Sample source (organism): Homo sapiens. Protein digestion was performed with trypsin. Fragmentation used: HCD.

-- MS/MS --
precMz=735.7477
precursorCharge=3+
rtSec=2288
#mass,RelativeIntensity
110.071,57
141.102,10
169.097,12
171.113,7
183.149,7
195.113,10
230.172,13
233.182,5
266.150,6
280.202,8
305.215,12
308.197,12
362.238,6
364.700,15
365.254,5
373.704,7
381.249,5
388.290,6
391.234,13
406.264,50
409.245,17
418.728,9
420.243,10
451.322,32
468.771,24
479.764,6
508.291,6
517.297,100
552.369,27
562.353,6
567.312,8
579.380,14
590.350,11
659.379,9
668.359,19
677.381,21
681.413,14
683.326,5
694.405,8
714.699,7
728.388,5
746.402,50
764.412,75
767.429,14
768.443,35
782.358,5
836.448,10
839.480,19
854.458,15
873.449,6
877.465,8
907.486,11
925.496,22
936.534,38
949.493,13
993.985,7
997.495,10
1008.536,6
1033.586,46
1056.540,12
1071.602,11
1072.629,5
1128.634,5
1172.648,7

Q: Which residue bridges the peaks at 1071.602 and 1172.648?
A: The spacing of 101.046 matches threonine (T), whose residue mass is 101.048.

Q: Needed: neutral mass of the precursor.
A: The expression (m/z − 1.00728) × 3 evaluates to 2204.221 Da.

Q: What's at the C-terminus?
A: Lysine [K].

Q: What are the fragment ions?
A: 451.322 [y1+], 552.369 [y2+], 681.413 [y3+], 768.443 [y4+], 839.480 [y5+], 420.243 [y5++], 936.534 [y6+], 468.771 [y6++], 1033.586 [y7+], 517.297 [y7++], 406.264 [b1+], 590.350 [b3+], 677.381 [b4+], 764.412 [b5+], 1071.602 [b8+], 1172.648 [b9+], 508.291 [y7-H2O++], 746.402 [b5-H2O+], 562.353 [a3+], 141.102 [int PA-CO], 169.097 [int PA], 195.113 [int PP], 266.150 [int PPA], 308.197 [int PPI], 409.245 [int PPIT], 305.215 [tag ion]

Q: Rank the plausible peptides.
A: (tmtpro)-TPSSSPPITPPASETK(tmtpro) - high, 99%
Likely also present: (tmtpro)-DFTVSAM(ox)HGDMDQK(tmtpro)/3 at m/z 736.03, with 567.312 [b2+], 579.380 [y2+], 668.359 [b3+], 694.405 [y3+], 767.429 [b4+], 854.458 [b5+], 925.496 [b6+], 997.495 [y6+]